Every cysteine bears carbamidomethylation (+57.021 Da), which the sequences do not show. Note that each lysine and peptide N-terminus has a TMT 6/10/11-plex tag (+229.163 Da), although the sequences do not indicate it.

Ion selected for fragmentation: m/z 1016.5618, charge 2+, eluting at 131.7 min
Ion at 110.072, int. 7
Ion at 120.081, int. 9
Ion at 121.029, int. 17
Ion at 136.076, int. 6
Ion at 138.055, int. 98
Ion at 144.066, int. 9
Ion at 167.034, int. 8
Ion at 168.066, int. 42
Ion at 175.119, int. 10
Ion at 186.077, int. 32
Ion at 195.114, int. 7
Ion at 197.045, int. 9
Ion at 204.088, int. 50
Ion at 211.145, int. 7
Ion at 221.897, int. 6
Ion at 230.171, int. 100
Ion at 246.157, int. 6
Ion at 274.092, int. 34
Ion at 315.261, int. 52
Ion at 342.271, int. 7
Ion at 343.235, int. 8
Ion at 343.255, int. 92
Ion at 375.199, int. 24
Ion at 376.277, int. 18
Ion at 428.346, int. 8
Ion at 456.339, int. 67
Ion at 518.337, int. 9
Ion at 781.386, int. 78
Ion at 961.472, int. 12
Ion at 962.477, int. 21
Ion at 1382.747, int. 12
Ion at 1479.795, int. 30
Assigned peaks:
* 175.12 = y1+ +R
* 246.16 = y2+ +A
* 375.20 = y3+ +E
* 781.39 = y7+
* 343.26 = b1+ +I
* 456.34 = b2+ +L
* 961.47 = y9-H3PO4+
* 315.26 = a1+
* 428.35 = a2+
* 518.34 = int(PPPLI)
* 230.17 = tag ion
Likeliest peptide: ILPPPLIPT(+79.97)PPPDEAR 0.90
Mods: phosphorylation on T9; Monoisotopic mass: 2031.1009 Da; Explained intensity: 51%; Bond coverage: 6 of 15; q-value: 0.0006; Protein match: Sorting nexin-15 (Snx15, Q91WE1); Residues: 140-155; Protein's organism: Mus musculus; Neutral mass: 2031.109 Da

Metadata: The sample material stems from Mus musculus. Conditions of this sample: method: TMT labelled, phosphopeptide enrichment, LC-MS/MS. Proteolysis was carried out with trypsin. Fragmentation mode: HCD.